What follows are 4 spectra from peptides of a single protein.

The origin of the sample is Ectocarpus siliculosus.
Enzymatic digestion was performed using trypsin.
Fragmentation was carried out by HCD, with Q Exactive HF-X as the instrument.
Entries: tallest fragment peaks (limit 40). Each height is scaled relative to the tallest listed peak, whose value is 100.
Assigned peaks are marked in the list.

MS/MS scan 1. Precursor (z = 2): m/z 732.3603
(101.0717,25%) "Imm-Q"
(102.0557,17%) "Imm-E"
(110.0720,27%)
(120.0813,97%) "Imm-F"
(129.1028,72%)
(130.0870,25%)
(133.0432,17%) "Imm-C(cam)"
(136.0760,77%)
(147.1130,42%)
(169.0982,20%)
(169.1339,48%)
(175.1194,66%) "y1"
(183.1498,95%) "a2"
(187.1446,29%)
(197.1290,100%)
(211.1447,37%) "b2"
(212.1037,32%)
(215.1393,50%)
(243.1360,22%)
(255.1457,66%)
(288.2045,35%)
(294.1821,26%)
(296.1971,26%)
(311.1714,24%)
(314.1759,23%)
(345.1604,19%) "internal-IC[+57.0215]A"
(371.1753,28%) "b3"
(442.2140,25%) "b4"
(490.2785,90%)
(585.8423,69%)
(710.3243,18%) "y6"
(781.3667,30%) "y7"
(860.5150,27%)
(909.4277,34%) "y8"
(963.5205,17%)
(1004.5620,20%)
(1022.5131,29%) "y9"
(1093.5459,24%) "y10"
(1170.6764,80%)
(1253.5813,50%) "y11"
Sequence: PIC[+57.0215]ALQAAMEGFR - secure

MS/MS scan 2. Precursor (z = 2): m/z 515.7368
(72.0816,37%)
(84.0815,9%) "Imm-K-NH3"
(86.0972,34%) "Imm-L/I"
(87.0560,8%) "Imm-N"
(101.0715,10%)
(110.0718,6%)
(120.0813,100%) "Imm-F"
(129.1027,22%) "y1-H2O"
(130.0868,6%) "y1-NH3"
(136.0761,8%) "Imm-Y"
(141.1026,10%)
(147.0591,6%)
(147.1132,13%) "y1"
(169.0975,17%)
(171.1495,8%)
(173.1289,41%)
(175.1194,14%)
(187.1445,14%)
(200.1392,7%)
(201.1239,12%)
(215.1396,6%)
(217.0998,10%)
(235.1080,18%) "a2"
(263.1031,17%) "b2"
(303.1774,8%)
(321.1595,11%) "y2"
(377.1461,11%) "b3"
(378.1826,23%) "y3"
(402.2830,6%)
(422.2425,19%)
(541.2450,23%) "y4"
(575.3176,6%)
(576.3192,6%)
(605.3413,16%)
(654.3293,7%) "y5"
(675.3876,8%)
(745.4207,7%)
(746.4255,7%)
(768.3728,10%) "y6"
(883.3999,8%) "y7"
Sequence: FDNLYGC[+71.0371]K - probable

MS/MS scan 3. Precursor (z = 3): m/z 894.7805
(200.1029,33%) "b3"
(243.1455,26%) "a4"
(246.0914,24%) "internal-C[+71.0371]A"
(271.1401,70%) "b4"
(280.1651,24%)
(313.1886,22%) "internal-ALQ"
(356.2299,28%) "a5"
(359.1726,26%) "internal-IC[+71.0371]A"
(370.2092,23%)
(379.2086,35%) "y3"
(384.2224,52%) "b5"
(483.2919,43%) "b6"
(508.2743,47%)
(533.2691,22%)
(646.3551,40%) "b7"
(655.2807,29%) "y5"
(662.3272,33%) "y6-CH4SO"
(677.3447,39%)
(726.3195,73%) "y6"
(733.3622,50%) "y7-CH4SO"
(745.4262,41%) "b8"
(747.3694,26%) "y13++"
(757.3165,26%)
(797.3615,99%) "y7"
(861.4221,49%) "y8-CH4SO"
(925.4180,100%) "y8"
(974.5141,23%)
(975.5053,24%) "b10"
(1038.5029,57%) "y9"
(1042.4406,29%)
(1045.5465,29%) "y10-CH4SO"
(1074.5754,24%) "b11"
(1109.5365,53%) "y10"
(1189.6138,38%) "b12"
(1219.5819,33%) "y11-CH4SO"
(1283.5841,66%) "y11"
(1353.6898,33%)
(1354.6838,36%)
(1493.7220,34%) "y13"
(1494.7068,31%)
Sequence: AAGAIVYVTEVDPIC[+71.0371]ALQAAM[+15.9949]EGFR - probable

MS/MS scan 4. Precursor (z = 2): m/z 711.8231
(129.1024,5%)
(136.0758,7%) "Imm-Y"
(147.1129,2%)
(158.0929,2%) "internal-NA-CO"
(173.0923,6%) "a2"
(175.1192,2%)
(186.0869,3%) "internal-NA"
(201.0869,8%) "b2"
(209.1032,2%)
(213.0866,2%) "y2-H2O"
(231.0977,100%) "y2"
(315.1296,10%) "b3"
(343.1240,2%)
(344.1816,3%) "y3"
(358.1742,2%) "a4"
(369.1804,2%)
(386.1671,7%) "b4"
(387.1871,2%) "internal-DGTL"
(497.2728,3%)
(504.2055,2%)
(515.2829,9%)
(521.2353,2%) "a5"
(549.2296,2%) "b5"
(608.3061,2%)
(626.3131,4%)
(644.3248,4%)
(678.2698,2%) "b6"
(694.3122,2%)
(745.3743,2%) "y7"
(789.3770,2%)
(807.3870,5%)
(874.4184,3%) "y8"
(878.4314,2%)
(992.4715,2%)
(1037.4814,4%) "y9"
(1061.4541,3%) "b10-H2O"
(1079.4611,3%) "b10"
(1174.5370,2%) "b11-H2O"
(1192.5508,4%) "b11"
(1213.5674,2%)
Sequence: AENAYEKDGTLPD - secure

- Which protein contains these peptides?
  Adenosylhomocysteinase (SAH1, D7G8Q4).

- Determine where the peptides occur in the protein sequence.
  AENAYEKDGTLPD (148-160), FDNLYGCK (234-241), AAGAIVYVTEVDPICALQAAMEGFR (279-303), PICALQAAMEGFR (291-303).

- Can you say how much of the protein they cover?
  That is 46 of 479 residues, so 10%.